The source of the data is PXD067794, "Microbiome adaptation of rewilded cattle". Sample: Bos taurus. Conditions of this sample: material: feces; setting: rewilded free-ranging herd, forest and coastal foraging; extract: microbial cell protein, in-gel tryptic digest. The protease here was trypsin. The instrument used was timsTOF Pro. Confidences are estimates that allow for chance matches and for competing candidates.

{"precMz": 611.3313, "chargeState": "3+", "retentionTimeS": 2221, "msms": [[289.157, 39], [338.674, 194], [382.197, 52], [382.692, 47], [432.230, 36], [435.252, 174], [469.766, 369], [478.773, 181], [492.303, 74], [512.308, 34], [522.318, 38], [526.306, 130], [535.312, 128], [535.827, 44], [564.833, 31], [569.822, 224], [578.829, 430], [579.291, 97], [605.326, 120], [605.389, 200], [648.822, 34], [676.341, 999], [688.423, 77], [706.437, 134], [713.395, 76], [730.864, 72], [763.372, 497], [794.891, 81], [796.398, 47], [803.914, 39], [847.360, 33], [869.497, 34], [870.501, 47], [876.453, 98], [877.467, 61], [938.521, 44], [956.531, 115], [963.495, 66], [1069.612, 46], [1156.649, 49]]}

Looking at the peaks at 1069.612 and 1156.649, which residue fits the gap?
Observed difference: 87.037. Matching residue: serine (S). Residue mass: 87.032.

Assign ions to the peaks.
579.291  y4
676.341  y5 +P
338.674  y5^2
763.372  y6 +S
382.197  y6^2
876.453  y7 +L
963.495  y8 +S
492.303  b4
605.389  b5 +I
706.437  b6 +T
869.497  b7 +Y
435.252  b7^2
956.531  b8 +S
478.773  b8^2
1069.612  b9 +L
535.312  b9^2
1156.649  b10 +S
578.829  b10^2
688.423  b6-H2O
938.521  b8-H2O
469.766  b8-H2O^2
526.306  b9-H2O^2
569.822  b10-H2O^2
605.326  precursor-H2O^3

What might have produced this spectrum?
VRHVITYSLSPFEQR
Probability: 0.99

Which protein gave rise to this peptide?
Cytochrome b-c1 complex subunit 8 (UQCRQ, P13271), residues 11 to 25 (not unique: other genes encoding it, 1).

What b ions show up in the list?
b4, b5, b6, b7, b8, b9 and b10.

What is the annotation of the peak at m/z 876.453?
The m/z 876.453 peak is y7, meaning the last 7 residues (LSPFEQR), charge 1+.